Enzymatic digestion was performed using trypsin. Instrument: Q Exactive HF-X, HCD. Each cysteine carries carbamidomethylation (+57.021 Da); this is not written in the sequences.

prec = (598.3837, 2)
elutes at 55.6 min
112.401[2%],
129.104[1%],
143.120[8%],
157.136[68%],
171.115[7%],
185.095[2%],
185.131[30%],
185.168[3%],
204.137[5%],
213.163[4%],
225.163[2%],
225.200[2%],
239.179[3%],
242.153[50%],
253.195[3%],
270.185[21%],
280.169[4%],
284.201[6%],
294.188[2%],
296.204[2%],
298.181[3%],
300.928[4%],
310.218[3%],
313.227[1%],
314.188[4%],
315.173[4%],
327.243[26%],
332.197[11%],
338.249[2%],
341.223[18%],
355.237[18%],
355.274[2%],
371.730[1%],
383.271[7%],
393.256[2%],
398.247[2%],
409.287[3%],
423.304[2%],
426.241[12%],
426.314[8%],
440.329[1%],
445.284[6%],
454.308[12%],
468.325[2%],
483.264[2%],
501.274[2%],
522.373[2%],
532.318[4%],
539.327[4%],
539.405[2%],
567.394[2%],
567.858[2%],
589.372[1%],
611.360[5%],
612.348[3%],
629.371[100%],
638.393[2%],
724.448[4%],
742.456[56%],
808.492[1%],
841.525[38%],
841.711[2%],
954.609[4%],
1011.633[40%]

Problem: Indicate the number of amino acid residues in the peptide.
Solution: 12 residues.

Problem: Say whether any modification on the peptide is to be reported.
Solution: The answer is no.

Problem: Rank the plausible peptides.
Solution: AIGLVLPSLQGK
Posterior probability: 0.99

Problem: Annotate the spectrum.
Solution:
* 629.37 = y6
* 157.14 = a2
* 742.46 = y7
* 242.15 = b3
* 1011.63 = y10
* 841.53 = y8
* 185.13 = b2
* 327.24 = a4
* 270.19 = int. GLV
* 355.24 = b4
* 426.24 = int. PSLQ
* 454.31 = b5
* 332.20 = y3
* 426.31 = a5
* 143.12 = int. IG-CO
* 383.27 = int. IGLV
* 171.12 = int. IG
* 445.28 = y4
* 284.20 = int. IGL
* 611.36 = y6-H2O
* 204.14 = y2
* 532.32 = y5
* 213.16 = int. LV
* 314.19 = y3-H2O
* 954.61 = y9
* 315.17 = y3-NH3
* 280.17 = int. LPS-H2O
* 724.45 = y7-H2O
* 310.22 = int. VLP
* 185.17 = int. LV-CO
* 612.35 = y6-NH3
* 298.18 = int. LPS
* 185.10 = int. PS
* 423.30 = int. LVLP
* 483.26 = int. PSLQG
* 567.39 = b6
* 371.73 = y7++
* 589.37 = prec-H2O++
* 129.10 = y1-H2O

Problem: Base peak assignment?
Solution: The m/z 629.371 peak is y6, meaning the last 6 residues (PSLQGK), charge 1+.

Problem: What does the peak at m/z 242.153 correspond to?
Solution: Assignment for m/z 242.153: b3, i.e. the first 3 residues (AIG), charge 1+.

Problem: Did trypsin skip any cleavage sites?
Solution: None were missed.

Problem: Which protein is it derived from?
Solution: Glyceraldehyde-3-phosphate dehydrogenase (gap, A0A2R7ZY66, Carnobacterium divergens), residues 216 to 227.